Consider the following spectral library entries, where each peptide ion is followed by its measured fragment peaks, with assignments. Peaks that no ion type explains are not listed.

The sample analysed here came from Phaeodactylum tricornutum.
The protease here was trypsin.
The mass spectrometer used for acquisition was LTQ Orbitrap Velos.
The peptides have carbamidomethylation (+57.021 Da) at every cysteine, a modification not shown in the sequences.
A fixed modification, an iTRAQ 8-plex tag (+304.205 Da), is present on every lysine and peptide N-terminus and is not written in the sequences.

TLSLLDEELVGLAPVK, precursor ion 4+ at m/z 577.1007
102.055 = 7.6 immonium E
305.210 = 7.5 whole tag
324.222 = 59.0 y3++
351.228 = 9.8 y4-NH3++
359.740 = 8.3 y4++
374.119 = 14.9 int. DEE
406.258 = 10.3 b1
451.315 = 56.3 y1
487.200 = 10.0 int. LDEE
519.343 = 10.2 b2
550.382 = 14.8 y2
588.364 = 23.2 b3-H2O
606.374 = 26.0 b3
647.437 = 100.0 y3
701.447 = 11.8 b4-H2O
718.471 = 19.9 y4
719.459 = 35.2 b4
832.543 = 15.0 b5
888.577 = 16.7 y6
947.565 = 9.7 b6
987.649 = 4.3 y7
1205.656 = 21.0 b8
1318.735 = 7.4 b9
How sure: high, 99%

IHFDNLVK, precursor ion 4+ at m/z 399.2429
110.071 = 2.1 immonium H
275.695 = 1.7 y2++
278.180 = 8.9 b2++
305.210 = 4.5 whole tag
351.713 = 4.2 b3++
377.145 = 2.3 int. FDN
409.227 = 21.5 b4++
418.293 = 10.3 b1
451.315 = 72.1 y1
457.241 = 1.1 b5-H2O++
457.736 = 4.3 b5-NH3++
466.249 = 100.0 b5++
514.204 = 2.0 int. HFDN
514.279 = 1.0 b6-NH3++
522.791 = 21.5 b6++
527.359 = 1.1 a2
550.384 = 6.7 y2
555.353 = 7.6 b2
817.454 = 1.1 b4
931.489 = 4.8 b5
How sure: high, 99%

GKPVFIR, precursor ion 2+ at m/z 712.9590
112.087 = 6.9 immonium R-NH3
175.119 = 53.5 y1
271.176 = 3.7 y2-NH3
288.201 = 5.8 y2
305.209 = 15.0 whole tag
344.196 = 10.2 int. PVF
362.230 = 12.0 b1
435.272 = 6.9 y3
495.830 = 8.6 b4++
534.337 = 2.8 y4
569.362 = 8.2 b5++
614.368 = 6.7 y5-NH3
625.899 = 2.9 b6++
631.393 = 29.3 y5
704.450 = 4.4 p-NH3++
766.534 = 4.2 a2
794.525 = 10.3 b2
1063.695 = 3.8 y6
1119.715 = 4.8 b5-H2O
1120.712 = 100.0 b5-NH3
How sure: high, 99%